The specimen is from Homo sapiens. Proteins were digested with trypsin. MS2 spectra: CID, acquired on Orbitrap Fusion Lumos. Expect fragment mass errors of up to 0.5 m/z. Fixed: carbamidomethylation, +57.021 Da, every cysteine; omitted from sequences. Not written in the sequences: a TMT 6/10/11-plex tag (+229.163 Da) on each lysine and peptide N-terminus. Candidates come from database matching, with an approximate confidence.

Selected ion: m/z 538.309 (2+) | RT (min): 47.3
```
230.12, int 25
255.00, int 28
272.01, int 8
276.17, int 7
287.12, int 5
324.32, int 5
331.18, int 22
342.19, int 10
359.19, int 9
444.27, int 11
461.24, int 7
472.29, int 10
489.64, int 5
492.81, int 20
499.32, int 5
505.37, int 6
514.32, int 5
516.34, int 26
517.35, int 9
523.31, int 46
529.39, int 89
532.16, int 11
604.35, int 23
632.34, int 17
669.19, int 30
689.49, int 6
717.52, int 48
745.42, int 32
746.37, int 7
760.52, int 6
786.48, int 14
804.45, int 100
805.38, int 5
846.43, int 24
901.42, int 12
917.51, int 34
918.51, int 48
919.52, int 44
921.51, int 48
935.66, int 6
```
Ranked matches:
#1 TLCISPR | 0.99
Modifications: only the fixed ones | Chemical formula: C43[13C]4H83N12[15N]O13S | Calculated mass: 1074.6059 Da | Bonds covered: 6 of 6 | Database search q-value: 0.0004 | From protein: Exosome complex component RRP42 (EXOSC7, Q15024) | Protein positions: 123-129 | Order not fixed by the main ion series: none
Annotated peaks: {"y3": 359.19, "y4": 472.29, "y5": 632.34, "y6": 745.42, "b1": 331.18, "b2": 444.27, "b3": 604.35, "b4": 717.52, "b5": 804.45, "b6": 901.42, "y3-NH3": 342.19, "b5-H2O": 786.48, "a4": 689.49, "prec-H2O++": 529.39, "y6 iso1": 746.37, "b5 iso1": 805.38}